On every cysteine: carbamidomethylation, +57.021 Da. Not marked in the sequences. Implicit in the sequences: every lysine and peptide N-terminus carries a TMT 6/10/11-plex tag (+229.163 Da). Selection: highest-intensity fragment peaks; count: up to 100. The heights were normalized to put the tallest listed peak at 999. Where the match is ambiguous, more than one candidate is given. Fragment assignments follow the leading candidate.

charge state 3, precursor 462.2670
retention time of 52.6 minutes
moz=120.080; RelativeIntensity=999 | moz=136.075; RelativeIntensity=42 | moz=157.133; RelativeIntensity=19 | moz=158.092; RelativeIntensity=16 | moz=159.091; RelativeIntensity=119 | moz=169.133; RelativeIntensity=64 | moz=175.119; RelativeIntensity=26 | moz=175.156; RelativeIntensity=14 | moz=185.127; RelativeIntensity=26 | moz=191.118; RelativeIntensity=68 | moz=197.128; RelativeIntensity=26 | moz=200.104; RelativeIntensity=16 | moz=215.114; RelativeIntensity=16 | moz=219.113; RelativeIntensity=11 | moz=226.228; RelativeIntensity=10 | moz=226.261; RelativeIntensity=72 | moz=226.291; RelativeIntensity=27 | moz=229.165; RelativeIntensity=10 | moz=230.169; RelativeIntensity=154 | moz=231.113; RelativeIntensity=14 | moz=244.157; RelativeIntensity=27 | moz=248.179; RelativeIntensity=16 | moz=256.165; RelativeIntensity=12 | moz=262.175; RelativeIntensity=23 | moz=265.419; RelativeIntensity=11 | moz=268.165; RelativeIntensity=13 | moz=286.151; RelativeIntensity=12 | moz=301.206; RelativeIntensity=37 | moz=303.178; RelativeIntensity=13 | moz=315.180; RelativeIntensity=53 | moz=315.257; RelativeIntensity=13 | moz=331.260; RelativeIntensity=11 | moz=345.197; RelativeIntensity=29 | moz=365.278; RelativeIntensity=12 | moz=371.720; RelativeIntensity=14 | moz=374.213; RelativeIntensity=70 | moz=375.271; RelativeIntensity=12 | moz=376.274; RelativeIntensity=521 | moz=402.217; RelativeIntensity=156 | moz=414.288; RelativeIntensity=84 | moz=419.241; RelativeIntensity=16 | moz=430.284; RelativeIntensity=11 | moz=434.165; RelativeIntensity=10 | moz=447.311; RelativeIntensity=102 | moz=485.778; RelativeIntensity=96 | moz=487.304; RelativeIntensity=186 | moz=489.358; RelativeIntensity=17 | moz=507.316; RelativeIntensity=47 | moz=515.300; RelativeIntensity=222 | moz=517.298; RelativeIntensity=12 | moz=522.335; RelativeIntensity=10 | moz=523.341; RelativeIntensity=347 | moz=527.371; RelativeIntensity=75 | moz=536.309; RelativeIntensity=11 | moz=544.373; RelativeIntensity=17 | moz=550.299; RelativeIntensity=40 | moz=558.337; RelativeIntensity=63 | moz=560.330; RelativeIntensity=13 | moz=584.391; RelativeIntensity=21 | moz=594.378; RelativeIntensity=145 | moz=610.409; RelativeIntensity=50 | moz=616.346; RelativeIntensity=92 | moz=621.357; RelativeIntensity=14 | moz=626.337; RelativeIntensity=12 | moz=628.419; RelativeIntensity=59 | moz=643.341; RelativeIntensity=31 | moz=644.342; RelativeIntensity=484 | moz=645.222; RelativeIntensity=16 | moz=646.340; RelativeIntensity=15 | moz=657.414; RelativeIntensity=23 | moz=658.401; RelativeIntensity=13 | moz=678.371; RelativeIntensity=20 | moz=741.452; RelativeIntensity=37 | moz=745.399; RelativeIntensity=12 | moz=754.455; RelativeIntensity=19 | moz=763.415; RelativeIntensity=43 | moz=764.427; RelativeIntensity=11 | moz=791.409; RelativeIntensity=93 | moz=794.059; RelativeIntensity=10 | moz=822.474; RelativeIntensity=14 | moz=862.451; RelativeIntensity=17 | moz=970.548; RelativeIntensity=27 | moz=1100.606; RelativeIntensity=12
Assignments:
ion	m/z
y1 +K	376.274
y2 +F	523.341
y2 2+	262.175
y3 +A	594.378
y4 +F	741.452
b1 +D	345.197
b2 +G	402.217
b3 +I	515.300
b4 +E	644.342
b5 +F	791.409
b6 +A	862.451
b4-H2O	626.337
a3	487.304
a4	616.346
a5	763.415
int(FA-CO)	191.118
int(FA)	219.113
imm F	120.080
cleaved tag	230.169
Peptide: DGIEFAFK (very strong, 99%)
Theoretical neutral mass: 1383.7804 Da
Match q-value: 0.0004
Observed mass: 1383.779 Da
Residues the ladder does not order: none

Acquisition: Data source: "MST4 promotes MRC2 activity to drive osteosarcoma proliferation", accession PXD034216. The sample material stems from Homo sapiens. Recorded for this sample: strain: SaOS-2; material: osteosarcoma cells; tmt mix: MST4 overexpression and empty vector control, three replicates each. The proteins were cleaved with trypsin. Instrument: Orbitrap Fusion, HCD.